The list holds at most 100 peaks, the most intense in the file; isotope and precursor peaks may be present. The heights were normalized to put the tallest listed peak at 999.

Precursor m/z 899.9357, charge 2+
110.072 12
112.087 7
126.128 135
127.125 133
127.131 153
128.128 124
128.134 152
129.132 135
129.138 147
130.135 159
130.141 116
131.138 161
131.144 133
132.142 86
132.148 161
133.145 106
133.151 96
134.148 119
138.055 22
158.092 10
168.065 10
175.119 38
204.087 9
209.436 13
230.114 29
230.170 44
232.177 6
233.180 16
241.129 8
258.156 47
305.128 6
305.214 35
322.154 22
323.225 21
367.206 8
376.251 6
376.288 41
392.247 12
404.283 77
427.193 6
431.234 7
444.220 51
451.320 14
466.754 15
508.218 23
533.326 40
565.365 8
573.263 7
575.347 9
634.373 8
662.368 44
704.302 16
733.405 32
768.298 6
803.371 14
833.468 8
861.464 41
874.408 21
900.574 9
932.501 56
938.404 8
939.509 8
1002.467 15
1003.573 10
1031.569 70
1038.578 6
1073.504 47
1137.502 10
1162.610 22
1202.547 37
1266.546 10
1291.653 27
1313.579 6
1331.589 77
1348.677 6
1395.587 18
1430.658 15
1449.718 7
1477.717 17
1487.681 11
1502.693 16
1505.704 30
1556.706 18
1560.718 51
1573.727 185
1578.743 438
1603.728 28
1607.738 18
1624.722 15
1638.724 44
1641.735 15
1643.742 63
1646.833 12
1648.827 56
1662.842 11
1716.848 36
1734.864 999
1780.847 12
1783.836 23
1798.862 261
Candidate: (+304.21)-VEEAQAVMEGEM(+15.99)R
Assignment confidence: confident, 99%
Monoisotopic mass: 1797.8562 Da; Explained intensity: 59%; Bond coverage: 12 of 12; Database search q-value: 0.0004; Taxon: Python bivittatus; Observed mass: 1797.857 Da
Annotation:
| m/z | ion |
|---|---|
| 112.087 | imm. R-NH3 |
| 126.128 | tag reporter |
| 127.125 | tag reporter |
| 127.131 | tag reporter |
| 128.128 | tag reporter |
| 128.134 | tag reporter |
| 129.132 | tag reporter |
| 129.138 | tag reporter |
| 130.135 | tag reporter |
| 130.141 | tag reporter |
| 131.138 | tag reporter |
| 131.144 | tag reporter |
| 132.142 | tag reporter |
| 132.148 | tag reporter |
| 133.145 | tag reporter |
| 133.151 | tag reporter |
| 134.148 | tag reporter |
| 158.092 | y(1)-NH3 |
| 175.119 | y(1) |
| 258.156 | y(2)-CH4SO |
| 305.128 | y(2)-NH3 |
| 305.214 | intact tag |
| 322.154 | y(2) |
| 376.288 | a(1) |
| 404.283 | b(1) |
| 444.220 | y(4)-CH4SO |
| 508.218 | y(4) |
| 533.326 | b(2) |
| 573.263 | y(5)-CH4SO |
| 634.373 | a(3) |
| 662.368 | b(3) |
| 704.302 | y(6)-CH4SO |
| 733.405 | b(4) |
| 768.298 | y(6) |
| 803.371 | y(7)-CH4SO |
| 833.468 | a(5) |
| 861.464 | b(5) |
| 874.408 | y(8)-CH4SO |
| 932.501 | b(6) |
| 938.404 | y(8) |
| 1002.467 | y(9)-CH4SO |
| 1003.573 | a(7) |
| 1031.569 | b(7) |
| 1073.504 | y(10)-CH4SO |
| 1137.502 | y(10) |
| 1162.610 | b(8) |
| 1202.547 | y(11)-CH4SO |
| 1266.546 | y(11) |
| 1291.653 | b(9) |
| 1331.589 | y(12)-CH4SO |
| 1348.677 | b(10) |
| 1395.587 | y(12) |
| 1449.718 | a(11) |
| 1477.717 | b(11) |
| 1607.738 | b(12)-NH3 |
| 1798.862 | precursor |

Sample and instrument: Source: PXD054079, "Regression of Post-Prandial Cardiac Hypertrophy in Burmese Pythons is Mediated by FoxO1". Sampled organism(s): Python bivittatus. Sample conditions: material: heart ventricle tissue; mixed: pooled feeding timepoints (TMT multiplex). Protease used: trypsin. Spectrometer: Q Exactive HF-X. Fragment m/z values are singly charged equivalents where a charge could be assigned, and as recorded otherwise.